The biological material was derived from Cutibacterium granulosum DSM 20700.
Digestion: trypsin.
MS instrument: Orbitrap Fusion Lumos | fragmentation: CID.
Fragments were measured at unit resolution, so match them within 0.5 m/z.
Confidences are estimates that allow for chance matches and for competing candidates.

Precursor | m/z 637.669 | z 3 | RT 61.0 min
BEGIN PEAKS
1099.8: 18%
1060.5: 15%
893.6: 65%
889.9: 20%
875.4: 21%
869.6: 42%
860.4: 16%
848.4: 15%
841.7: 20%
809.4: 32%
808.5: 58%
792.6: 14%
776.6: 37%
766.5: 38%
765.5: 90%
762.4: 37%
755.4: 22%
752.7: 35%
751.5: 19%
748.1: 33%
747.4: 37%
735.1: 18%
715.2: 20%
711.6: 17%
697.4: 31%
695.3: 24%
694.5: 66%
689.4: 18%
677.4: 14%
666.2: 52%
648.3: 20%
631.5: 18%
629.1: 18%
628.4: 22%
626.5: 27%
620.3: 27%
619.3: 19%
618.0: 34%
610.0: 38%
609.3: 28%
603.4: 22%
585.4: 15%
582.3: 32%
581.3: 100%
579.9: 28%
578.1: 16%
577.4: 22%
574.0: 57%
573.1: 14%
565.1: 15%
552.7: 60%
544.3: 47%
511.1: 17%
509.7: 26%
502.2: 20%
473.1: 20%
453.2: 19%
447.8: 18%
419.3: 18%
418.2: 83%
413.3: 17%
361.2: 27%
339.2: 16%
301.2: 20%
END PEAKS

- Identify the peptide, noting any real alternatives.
  GHAVTAVGDPLQAIYGWR
Chance of being right: 99%

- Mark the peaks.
  y4: 581.3
y6: 765.5
y3: 418.2
y5: 694.5
y7: 893.6
y9^2: 552.7
b9: 808.5
b12^2: 574.0
b14^2: 666.2
y10^2: 610.0
y6 isotope: 766.5
b15^2 or y6-18: 747.4
y4 isotope: 582.3
b9 isotope: 809.4
b13^2: 609.3
y2: 361.2
b11^2: 509.7
y5 isotope: 695.3
b10^2: 453.2
y3 isotope: 419.3
b12-18^2: 565.1
y5-17: 677.4